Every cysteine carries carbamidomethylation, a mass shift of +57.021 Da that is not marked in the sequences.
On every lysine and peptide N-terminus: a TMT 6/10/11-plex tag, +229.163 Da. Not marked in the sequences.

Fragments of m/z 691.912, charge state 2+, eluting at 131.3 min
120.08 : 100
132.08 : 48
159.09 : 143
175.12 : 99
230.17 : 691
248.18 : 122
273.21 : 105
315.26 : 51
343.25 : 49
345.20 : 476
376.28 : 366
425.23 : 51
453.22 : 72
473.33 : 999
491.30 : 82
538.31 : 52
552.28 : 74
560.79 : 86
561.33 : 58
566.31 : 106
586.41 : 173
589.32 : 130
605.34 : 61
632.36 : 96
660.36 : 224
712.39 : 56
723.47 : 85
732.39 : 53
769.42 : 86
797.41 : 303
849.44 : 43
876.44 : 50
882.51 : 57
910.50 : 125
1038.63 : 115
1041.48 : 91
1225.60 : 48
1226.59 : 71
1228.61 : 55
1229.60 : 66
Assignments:
376.28: y(1)
473.33: y(2)
586.41: y(3)
723.47: y(4)
1038.63: y(7)
345.20: b(1)
589.32: b(3)
660.36: b(4)
797.41: b(5)
910.50: b(6)
561.33: a(3)
632.36: a(4)
769.42: a(5)
882.51: a(6)
453.22: int PFAH
566.31: int PFAHL
120.08: Imm-F
230.17: intact tag
Rank 1: DPFAHLPK
Chance of being right: 99%
Modified residues: only the fixed ones
Chemical formula: C60[13C]8H105N13[15N]2O15
Theoretical neutral mass: 1381.8124 Da
Bonds covered: 6 of 7
Protein: Elongation factor 1-gamma (EEF1G, P26641)
Residues: 278-285
Neutral mass: 1381.809 Da

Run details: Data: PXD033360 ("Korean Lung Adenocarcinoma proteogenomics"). Taxon: Homo sapiens. The sample: material: lung tissue; clinical group: never-smoker lung adenocarcinoma without EGFR or ALK alteration; extract: tryptic peptides, high-pH reversed-phase fraction, global proteome; fraction: 10. Protease: trypsin. Instrument: Q Exactive, HCD.